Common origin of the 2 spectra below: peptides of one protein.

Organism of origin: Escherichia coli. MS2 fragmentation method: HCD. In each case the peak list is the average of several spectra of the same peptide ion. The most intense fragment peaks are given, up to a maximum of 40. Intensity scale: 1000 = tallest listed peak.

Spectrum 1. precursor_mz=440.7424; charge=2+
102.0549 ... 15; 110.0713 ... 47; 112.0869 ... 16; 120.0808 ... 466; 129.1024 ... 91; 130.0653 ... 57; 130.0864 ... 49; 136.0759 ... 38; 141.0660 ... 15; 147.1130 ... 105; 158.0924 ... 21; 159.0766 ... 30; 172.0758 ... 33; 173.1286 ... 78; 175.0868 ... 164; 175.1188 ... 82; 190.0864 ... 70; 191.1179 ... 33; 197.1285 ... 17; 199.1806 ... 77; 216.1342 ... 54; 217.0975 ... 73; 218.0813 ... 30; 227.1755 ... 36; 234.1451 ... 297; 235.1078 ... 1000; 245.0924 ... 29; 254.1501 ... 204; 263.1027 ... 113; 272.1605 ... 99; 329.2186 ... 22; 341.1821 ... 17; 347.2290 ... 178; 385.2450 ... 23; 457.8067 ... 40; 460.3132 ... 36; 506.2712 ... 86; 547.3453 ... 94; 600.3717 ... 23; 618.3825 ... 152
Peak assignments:
147.1130 y1
234.1451 y2
347.2290 y3
460.3132 y4
547.3453 y5
618.3825 y6
263.1027 b2
129.1024 y1-H2O
130.0864 y1-NH3
216.1342 y2-H2O
329.2186 y3-H2O
600.3717 y6-H2O
245.0924 b2-H2O
235.1078 a2
141.0660 internal-AS-H2O
159.0766 internal-AS
199.1806 internal-IL-CO
227.1755 internal-IL
254.1501 internal-ASI-H2O
272.1605 internal-ASI
385.2450 internal-ASIL
120.0808 F immonium
What it could be:
- DFASILSK | 99%

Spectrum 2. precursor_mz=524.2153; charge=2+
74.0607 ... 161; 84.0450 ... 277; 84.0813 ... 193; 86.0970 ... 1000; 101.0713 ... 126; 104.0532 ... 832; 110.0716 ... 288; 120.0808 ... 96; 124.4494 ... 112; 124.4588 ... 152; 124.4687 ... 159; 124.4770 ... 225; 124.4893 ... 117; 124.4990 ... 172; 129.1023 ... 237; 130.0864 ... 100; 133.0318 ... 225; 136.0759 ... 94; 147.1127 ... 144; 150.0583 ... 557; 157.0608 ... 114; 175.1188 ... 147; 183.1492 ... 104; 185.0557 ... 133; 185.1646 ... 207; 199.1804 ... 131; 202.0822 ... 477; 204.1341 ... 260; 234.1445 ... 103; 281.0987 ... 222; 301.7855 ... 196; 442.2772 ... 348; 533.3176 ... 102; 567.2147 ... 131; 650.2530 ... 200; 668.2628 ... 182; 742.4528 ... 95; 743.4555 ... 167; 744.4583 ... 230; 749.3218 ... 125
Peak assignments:
150.0583 y1
281.0987 y2
567.2147 b5
668.2628 b6
650.2530 b6-H2O
749.3218 b7-H2O
74.0607 T immonium
84.0450 E-H2O immonium
101.0713 Q immonium
104.0532 M immonium
110.0716 H immonium
What it could be:
- DGEHQTVMM | 99%

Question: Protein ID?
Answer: Dipeptide-binding protein (dppA, P23847).

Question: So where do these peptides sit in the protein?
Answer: DFASILSK (181-188), DGEHQTVMM (423-431).

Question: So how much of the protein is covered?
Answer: 17 of its 535 residues (3%).